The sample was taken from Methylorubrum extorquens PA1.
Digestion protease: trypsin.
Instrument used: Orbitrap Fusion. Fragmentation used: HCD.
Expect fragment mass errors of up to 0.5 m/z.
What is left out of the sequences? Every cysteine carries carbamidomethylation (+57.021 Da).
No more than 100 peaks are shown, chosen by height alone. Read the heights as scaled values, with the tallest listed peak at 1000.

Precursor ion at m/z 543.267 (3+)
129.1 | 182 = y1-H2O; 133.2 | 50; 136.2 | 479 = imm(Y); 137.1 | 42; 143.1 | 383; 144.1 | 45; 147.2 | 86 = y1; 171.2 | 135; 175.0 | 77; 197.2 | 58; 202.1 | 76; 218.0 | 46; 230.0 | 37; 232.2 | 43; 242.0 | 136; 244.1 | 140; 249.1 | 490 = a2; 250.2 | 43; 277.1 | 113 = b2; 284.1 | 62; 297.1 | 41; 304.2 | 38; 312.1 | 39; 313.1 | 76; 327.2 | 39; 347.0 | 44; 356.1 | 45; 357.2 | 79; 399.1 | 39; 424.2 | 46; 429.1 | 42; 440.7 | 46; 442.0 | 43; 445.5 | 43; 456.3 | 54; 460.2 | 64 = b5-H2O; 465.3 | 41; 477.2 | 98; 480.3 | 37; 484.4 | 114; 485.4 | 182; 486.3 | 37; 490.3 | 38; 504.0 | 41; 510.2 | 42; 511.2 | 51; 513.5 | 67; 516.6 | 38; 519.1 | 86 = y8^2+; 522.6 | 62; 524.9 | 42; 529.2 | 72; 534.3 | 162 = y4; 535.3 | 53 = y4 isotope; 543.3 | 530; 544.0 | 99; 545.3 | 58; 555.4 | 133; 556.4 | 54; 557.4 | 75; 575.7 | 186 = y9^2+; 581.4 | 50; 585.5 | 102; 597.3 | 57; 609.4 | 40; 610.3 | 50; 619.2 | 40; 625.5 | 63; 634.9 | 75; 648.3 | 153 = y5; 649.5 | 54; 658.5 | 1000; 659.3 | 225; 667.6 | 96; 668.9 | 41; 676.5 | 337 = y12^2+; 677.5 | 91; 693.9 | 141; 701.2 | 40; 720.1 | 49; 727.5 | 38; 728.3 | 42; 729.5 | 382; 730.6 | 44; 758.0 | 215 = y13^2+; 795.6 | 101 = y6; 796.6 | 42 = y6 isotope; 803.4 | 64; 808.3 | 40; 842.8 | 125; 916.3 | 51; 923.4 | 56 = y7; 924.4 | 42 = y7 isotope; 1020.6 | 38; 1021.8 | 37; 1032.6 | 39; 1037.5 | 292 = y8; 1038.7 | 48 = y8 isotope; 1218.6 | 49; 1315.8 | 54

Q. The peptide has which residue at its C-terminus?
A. Lysine (K)

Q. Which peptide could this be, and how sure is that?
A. LYGGSINQFNHSYK (0.99)

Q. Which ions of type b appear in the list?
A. b2.

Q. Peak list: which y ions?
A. y1, y4, y5, y6, y7, y8, y9, y12 and y13.

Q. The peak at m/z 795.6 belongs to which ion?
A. The annotation at m/z 795.6 is y6, which stands for the last 6 residues (FNHSYK), charge 1+.